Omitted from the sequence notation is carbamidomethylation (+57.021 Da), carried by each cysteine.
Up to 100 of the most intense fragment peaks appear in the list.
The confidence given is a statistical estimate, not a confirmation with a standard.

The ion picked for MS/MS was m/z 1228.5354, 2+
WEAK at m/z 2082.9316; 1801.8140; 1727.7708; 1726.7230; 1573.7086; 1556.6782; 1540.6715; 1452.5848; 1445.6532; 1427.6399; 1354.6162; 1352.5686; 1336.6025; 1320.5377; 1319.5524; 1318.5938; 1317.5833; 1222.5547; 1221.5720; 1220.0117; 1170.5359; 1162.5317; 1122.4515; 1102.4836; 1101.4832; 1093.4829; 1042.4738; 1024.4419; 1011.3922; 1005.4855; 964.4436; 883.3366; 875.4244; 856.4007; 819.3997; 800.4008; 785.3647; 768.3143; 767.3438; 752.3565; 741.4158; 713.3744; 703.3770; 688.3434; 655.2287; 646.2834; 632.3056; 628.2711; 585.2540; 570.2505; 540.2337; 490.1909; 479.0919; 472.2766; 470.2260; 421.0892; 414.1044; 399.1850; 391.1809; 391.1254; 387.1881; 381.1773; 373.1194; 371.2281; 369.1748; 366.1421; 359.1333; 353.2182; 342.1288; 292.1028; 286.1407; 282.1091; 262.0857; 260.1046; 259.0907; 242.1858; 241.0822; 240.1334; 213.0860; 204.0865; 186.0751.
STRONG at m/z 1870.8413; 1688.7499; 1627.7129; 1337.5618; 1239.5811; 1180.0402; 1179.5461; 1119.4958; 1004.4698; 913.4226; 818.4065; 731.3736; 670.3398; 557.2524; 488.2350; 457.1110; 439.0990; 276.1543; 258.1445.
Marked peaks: 276.1543: y2; 391.1809: y3; 488.2350: y4; 655.2287: y5; 768.3143: y6; 883.3366: y7; 1011.3922: y9; 1337.5618: y12; 1452.5848: y13; 242.1858: b2; 371.2281: b3; 472.2766: b4; 632.3056: b5; 731.3736: b6; 818.4065: b7; 875.4244: b8; 1004.4698: b9; 1119.4958: b10; 1317.5833: b12; 1445.6532: b13; 1573.7086: b15; 1688.7499: b16; 1801.8140: b17; 258.1445: y2-H2O; 470.2260: y4-H2O; 557.2524: y5-H3PO4; 670.3398: y6-H3PO4; 785.3647: y7-H3PO4; 856.4007: y8-H3PO4; 913.4226: y9-H3PO4; 1239.5811: y12-H3PO4; 1319.5524: y12-H2O; 1320.5377: y12-NH3; 1354.6162: y13-H3PO4; 1540.6715: y15-H3PO4; 1627.7129: y16-H3PO4; 353.2182: b3-H2O; 800.4008: b7-H2O; 1101.4832: b10-H2O; 1427.6399: b13-H2O; 1556.6782: b15-NH3; 1870.8413: b18-H3PO4; 1024.4419: b19-H2O^2+; 2082.9316: b20-H3PO4; 703.3770: a6; 1179.5461: parent-H3PO4^2+; 1220.0117: parent-NH3^2+; 213.0860: internal DP; 260.1046: internal CV; 262.0857: internal TC; 342.1288: internal EDP; 373.1194: internal ETC-H2O; 391.1254: internal ETC; 570.2505: internal PTQGAD; 1102.4836: b10-H2O 13C; 1180.0402: parent-H3PO4^2+ 13C; 1318.5938: b12 13C
Interpretation: LKETCVSGEDPTQGADLS(ph)PDEK
Conf.: confident
Modifications: phosphorylation on S18; Chemical formula: C97H159N26O44PS; Calculated mass: 2455.0462 Da; Precursor mass error: +4.1 ppm; Explained intensity: 77%

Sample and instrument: Species in the dataset: Macaca mulatta and Rattus norvegicus. Proteins were proteolysed with trypsin. The mass spectrometer was Q Exactive.